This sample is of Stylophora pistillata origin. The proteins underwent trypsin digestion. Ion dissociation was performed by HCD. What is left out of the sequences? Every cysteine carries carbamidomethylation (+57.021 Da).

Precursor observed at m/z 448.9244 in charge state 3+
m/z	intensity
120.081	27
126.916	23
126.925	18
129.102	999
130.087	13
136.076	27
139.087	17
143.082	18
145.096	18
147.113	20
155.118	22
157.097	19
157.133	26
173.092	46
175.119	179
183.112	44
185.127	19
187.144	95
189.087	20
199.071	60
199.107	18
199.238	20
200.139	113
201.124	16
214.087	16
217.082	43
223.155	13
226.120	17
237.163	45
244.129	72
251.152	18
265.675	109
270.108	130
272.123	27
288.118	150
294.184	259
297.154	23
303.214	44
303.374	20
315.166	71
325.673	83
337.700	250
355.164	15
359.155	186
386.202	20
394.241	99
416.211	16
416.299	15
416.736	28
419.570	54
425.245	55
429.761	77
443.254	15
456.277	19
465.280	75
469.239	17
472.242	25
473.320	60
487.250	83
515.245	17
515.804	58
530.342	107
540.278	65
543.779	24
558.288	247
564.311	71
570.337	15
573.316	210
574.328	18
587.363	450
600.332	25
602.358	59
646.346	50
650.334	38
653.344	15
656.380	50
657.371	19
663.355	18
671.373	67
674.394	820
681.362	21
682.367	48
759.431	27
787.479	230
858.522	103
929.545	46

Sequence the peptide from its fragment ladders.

Taking the precursor at m/z 448.9244 with its charge of 3+, we get a neutral mass of 1343.751 Da.

y series, read from the C-terminus, starting from water plus a proton (19.018):
y1 175.119: +156.101 = R
y2 303.214: +128.095 = K
y3 416.299: +113.085 = L/I
y4 473.320: +57.021 = G
y5 530.342: +57.022 = G
y6 587.363: +57.021 = G
y7 674.394: +87.031 = S
y8 787.479: +113.085 = L/I
y9 858.522: +71.043 = A
y10 929.545: +71.023 = A
Beyond the last y ion, up to the whole peptide (MH+): 415.21 = residues not identified by this step

b ladder from the N-terminus, baseline proton = 1.007:
b2 200.139: +199.132 = a gap that may be A + K (this step gives no order)
b3 315.166: +115.027 = D
b4 416.211: +101.045 = T
b5 487.250: +71.039 = A
b6 558.288: +71.038 = A
b7 671.373: +113.085 = L/I

Together the steps give [199.132 Da]DTAALSGGGLKR, with each open stretch written as its mass. Any L could be I.

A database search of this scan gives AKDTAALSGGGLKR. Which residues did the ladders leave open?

- AK: calculated 199.132, observed 199.132
Whole peptide: calculated 1343.752 Da, measured 1343.751.

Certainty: 99%
Peak identities: 143.082: int AA | 145.096: int TA-CO | 157.133: int AL-CO | 173.092: int TA | 175.119: y(1) | 183.112: b(2)-NH3 | 185.127: int AL | 189.087: int DT-CO | 199.071: int DT-H2O | 200.139: b(2) | 201.124: int LS | 217.082: int DT | 237.163: y(4)++ | 244.129: b(5)++ | 265.675: y(5)++ | 270.108: int DTA-H2O | 288.118: int DTA | 294.184: y(6)++ | 297.154: b(3)-H2O | 303.214: y(2) | 315.166: b(3) | 337.700: y(7)++ | 359.155: int DTAA | 394.241: y(8)++ | 416.211: b(4) | 416.299: y(3) | 425.245: y(13)+++ | 429.761: y(9)++ | 443.254: p-NH3+++ | 456.277: y(10)-H2O++ | 465.280: y(10)++ | 469.239: b(5)-H2O | 473.320: y(4) | 487.250: b(5) | 515.804: y(11)++ | 530.342: y(5) | 540.278: b(6)-H2O | 558.288: b(6) | 564.311: y(12)-H2O++ | 570.337: y(6)-NH3 | 573.316: y(12)++ | 587.363: y(6) | 656.380: y(7)-H2O | 657.371: y(7)-NH3 | 671.373: b(7) | 674.394: y(7) | 787.479: y(8) | 858.522: y(9) | 929.545: y(10)